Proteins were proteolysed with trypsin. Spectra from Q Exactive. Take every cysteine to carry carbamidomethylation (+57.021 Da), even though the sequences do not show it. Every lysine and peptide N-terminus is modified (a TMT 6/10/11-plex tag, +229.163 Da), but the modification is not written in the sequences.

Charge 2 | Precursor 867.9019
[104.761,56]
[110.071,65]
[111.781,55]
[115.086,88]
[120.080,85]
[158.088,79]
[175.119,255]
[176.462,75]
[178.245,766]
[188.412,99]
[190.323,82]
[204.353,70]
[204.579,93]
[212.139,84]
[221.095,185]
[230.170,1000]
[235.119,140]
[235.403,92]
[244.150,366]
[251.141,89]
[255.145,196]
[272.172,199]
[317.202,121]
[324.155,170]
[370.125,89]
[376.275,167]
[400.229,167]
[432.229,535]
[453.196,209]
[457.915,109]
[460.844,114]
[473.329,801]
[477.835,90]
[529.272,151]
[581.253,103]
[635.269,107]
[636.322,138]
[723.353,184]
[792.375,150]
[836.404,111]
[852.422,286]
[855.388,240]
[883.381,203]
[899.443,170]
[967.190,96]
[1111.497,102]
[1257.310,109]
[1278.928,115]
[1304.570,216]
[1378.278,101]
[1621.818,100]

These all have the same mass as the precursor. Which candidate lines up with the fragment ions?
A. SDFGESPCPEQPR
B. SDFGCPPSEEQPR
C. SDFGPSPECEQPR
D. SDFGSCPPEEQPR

(D)
Tally of matched b and y ions: 7 for A, 7 for B, 7 for C and 10 for D.

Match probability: 99%
Peaks accounted for:
| m/z | ion |
|---|---|
| 120.080 | imm F |
| 175.119 | y1 |
| 230.170 | tag ion |
| 255.145 | y2-NH3 |
| 272.172 | y2 |
| 317.202 | b1 |
| 324.155 | internal PPE |
| 400.229 | y3 |
| 432.229 | b2 |
| 453.196 | internal PPEE |
| 529.272 | y4 |
| 581.253 | internal PPEEQ |
| 636.322 | b4 |
| 723.353 | b5 |
| 852.422 | y7 |
| 855.388 | a6 |
| 883.381 | b6 |